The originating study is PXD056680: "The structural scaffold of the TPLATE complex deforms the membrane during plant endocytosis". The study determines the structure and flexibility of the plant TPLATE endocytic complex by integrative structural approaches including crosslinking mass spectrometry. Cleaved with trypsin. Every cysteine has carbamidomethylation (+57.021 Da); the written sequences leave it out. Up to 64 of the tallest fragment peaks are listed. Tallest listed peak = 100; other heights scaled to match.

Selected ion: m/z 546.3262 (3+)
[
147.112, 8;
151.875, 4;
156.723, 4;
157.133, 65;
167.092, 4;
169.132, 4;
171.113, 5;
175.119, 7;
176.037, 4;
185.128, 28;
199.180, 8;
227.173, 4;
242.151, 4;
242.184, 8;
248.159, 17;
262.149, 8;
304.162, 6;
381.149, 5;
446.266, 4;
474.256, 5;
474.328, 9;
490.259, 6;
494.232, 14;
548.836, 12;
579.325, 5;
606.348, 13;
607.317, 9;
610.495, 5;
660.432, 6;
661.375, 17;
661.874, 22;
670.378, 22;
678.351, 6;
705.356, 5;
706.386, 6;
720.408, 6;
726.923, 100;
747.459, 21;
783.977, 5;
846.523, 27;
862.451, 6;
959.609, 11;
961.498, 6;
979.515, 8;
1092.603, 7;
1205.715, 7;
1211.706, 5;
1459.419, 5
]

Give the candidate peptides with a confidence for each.
ALIQDHIVSSVLLTK
Confidence: very strong

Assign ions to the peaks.
147.112 = y1; 157.133 = a2; 185.128 = b2; 199.180 = int(LI-CO); 227.173 = int(LI); 248.159 = y2; 381.149 = int(QDH); 474.328 = y4; 494.232 = int(IQDH); 548.836 = y10(2+); 606.348 = y11(2+); 660.432 = y6; 661.375 = y12-H2O(2+); 661.874 = y12-NH3(2+); 670.378 = y12(2+); 678.351 = b6; 726.923 = y13(2+); 747.459 = y7; 846.523 = y8; 959.609 = y9; 1211.706 = y11

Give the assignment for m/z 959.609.
mz=959.609; ion=y9; description=the last 9 residues (IVSSVLLTK), charge 1+